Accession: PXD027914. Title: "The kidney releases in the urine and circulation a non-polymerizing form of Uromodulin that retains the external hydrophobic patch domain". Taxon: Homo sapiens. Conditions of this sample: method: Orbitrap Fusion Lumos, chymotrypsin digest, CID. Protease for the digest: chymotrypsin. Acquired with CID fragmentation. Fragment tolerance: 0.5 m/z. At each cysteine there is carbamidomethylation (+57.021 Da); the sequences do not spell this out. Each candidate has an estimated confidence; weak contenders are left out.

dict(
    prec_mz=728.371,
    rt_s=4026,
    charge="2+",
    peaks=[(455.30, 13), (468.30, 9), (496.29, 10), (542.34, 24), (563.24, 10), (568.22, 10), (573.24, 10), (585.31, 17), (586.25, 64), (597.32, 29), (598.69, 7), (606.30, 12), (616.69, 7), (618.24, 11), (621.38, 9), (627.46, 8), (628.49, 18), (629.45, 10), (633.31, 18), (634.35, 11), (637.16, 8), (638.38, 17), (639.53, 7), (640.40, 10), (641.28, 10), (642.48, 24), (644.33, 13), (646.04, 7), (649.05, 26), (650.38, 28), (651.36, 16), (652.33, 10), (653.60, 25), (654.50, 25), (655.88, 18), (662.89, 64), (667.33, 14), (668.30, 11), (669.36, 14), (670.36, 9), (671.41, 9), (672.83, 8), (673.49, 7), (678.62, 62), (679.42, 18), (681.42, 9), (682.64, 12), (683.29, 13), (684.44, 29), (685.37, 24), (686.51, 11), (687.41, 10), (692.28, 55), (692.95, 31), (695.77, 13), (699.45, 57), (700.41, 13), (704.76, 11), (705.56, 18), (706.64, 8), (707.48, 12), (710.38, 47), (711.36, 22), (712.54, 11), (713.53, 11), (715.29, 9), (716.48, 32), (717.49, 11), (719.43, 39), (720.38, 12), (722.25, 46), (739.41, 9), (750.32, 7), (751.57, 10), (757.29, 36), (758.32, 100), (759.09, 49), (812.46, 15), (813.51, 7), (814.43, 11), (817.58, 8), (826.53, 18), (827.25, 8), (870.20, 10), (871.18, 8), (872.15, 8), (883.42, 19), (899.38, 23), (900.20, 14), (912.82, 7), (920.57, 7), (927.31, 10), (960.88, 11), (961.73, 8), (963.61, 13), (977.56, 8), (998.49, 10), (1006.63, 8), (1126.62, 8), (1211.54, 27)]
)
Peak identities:
y6+ 642.48
y7+ 699.45
y8+ 812.46
y9+ 883.42
y10+ 998.49
y12+ 1126.62
y14++ 692.95
b6+ 573.24
b7+ 644.33
b8+ 757.29
b9+ 814.43
b13+ 1211.54
b14++ 662.89
b8-H2O+ 739.41
p-H2O++ 719.43
y7+ M+1 700.41
y8+ M+1 813.51
Plausible peptides:
- AEEGADALGPDGKLL (confidence 0.99)
Modified residues: none; Monoisotopic mass: 1454.7253 Da; Explained intensity: 22%; Bonds covered: 9 of 14; Source protein: Ketohexokinase (KHK, P50053); Protein positions: 226-240; Species: Homo sapiens; Neutral mass: 1454.727 Da; Stretches of unproven order: G4-A5, P10-K13